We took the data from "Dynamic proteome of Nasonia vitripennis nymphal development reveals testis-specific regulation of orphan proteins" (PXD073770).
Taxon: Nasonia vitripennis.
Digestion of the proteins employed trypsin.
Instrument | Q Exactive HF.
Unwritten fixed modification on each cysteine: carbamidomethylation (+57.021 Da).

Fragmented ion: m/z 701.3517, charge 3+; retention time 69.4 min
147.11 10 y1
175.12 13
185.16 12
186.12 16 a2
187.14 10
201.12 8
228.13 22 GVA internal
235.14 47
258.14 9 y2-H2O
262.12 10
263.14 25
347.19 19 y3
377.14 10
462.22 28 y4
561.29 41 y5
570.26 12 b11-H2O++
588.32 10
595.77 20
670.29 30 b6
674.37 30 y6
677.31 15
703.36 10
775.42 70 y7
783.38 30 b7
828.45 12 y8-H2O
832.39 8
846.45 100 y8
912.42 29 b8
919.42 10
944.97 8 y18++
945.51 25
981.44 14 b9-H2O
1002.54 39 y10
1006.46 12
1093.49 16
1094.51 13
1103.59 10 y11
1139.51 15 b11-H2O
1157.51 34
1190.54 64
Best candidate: VNHGFDIESTGVATIVDAEK
Match probability: 0.99
Modified residues: none
Molecular formula: C91H144N24O33
Theoretical neutral mass: 2101.0328 Da
Precursor error: +0.2 ppm
Explained intensity: 59%
Bonds covered: 13 of 19
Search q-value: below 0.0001
Measured neutral mass: 2101.033 Da
Likely interfering peptide: YVINFDYPSSSEDYIHR, charge 3, m/z 702.33; its peaks: 175.12: y1, 263.14: b2, 832.39: y6, 919.42: y7, 1006.46: y8, 1093.49: y9, 1190.54: y10